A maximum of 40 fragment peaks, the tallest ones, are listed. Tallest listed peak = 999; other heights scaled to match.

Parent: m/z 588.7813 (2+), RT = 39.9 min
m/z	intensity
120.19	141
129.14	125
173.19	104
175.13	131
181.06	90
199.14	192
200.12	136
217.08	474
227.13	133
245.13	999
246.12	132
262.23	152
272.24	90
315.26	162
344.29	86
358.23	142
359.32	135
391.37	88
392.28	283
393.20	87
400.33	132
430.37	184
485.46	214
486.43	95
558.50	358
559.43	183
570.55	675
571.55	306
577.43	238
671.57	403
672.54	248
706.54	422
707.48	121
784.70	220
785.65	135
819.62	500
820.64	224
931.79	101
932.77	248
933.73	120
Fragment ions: 175.13: y1+ +R; 262.23: y2+ +S; 391.37: y3+ +E; 577.43: y4+ +W; 706.54: y5+ +E; 819.62: y6+ +I; 932.77: y7+ +I; 245.13: b2+ +DE; 358.23: b3+ +I; 227.13: b2-H2O+; 217.08: a2+; 707.48: y5+ isotope; 820.64: y6+ isotope; 933.73: y7+ isotope
Sequence: DEIIEWESR (confidence 99%)
Modifications: none
Theoretical neutral mass: 1175.5459 Da
Matched intensity: 44%
Backbone bonds with an ion: 7 of 8
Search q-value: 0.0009
Measured neutral mass: 1175.548 Da
Order taken from the database: D1-E2

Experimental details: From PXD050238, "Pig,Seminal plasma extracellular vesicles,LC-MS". This one is from Sus scrofa domesticus. Sample details: strain: Yorkshire; material: seminal plasma extracellular vesicles; extract: ultracentrifugation-isolated vesicles, urea lysis, FASP trypsin digest. Digestion was done with trypsin. The fragmentation method was HCD, and the measurements were made on Orbitrap Fusion. Expect fragment mass errors of up to 0.5 m/z.